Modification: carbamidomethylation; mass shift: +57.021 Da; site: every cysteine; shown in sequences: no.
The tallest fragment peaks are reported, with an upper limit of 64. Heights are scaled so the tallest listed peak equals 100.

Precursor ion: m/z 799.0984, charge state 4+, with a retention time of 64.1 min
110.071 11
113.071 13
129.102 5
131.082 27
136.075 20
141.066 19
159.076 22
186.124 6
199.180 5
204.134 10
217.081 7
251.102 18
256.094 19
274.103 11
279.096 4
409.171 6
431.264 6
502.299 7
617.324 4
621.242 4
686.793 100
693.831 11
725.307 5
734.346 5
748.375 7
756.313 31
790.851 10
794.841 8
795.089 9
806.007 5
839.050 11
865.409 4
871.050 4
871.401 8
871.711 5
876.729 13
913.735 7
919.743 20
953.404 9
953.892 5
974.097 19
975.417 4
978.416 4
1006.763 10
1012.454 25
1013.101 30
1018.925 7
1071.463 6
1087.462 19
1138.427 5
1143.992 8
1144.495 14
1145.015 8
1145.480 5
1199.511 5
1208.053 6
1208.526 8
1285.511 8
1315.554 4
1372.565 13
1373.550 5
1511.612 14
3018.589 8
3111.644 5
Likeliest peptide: GTDYENVQLHMGSIHPEFCDDMDAGGLGK
Confidence: 99%
Mass error: +1.8 ppm | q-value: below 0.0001 | Protein: Chromosome alignment-maintaining phosphoprotein 1 (Champ1, Q8K327) | Position in protein: 23-51 | Neutral mass: 3192.364 Da | Residues the ladder does not order: G1-T2, N6-V7, G12-H15, P16-E17, F18-C19, G25-L27, G28-K29
Matched peaks:
110.071,imm H
129.102,y1-H2O
131.082,a2
136.075,imm Y
141.066,b2-H2O
159.076,b2
186.124,y2-H2O
204.134,y2
217.081,int(TD)
251.102,int(DY-CO)
256.094,b3-H2O
274.103,b3
279.096,int(DY)
431.264,y5
502.299,y6
617.324,y7
725.307,y20+++
748.375,y8
756.313,y14++
794.841,precursor-NH3++++
795.089,precursor-NH3++++ M+1
876.729,y24+++
919.743,y25+++
953.404,y18++
974.097,y26+++
978.416,y10
1012.454,y27+++
1018.925,y19++
1087.462,y20++
1143.992,y21++
1144.495,y21++ M+1
1199.511,y22-NH3++
1208.053,y22++
1285.511,y12
1373.550,b24-NH3++
1511.612,y14

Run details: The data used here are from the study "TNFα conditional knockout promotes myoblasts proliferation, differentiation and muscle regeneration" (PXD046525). The sample originates from Mus musculus. Sample details: material: primary myoblasts; genotype: floxed control (Tnf flox); time: 2 days differentiation; extract: nuclear protein fraction. Protease: trypsin. Spectra were acquired by HCD fragmentation; the instrument was Orbitrap Exploris 480.